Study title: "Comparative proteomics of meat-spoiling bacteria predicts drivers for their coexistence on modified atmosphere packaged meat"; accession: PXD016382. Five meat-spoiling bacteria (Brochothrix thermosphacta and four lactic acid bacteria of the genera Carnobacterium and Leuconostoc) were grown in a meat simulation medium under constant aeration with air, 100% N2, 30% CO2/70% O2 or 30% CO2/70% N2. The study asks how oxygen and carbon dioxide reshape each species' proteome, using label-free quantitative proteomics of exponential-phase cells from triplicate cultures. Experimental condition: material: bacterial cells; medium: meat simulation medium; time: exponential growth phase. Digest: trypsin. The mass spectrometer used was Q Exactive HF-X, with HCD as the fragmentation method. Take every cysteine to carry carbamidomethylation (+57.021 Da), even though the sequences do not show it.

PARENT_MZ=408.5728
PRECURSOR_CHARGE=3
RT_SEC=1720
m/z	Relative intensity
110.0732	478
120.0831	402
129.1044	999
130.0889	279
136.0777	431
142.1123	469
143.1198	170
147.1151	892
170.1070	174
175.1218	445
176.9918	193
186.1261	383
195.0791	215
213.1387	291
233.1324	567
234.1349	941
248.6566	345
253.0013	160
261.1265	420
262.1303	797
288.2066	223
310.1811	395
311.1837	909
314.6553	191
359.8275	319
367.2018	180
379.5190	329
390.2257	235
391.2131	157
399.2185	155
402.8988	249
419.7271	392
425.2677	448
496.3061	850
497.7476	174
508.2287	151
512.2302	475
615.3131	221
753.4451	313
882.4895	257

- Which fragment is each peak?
  175.1218 (y1 +R) | 288.2066 (y2 +I) | 425.2677 (y3 +H) | 213.1387 (y3^2+) | 496.3061 (y4 +A) | 248.6566 (y4^2+) | 753.4451 (y7 +SGI) | 882.4895 (y8 +E) | 615.3131 (b6) | 402.8988 (parent-NH3^3+) | 110.0732 (imm H)

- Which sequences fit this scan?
  KNVESGIAHIR
Posterior probability: 99%
Competing matches: none

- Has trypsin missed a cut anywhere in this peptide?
  Missed sites: 1, after K1.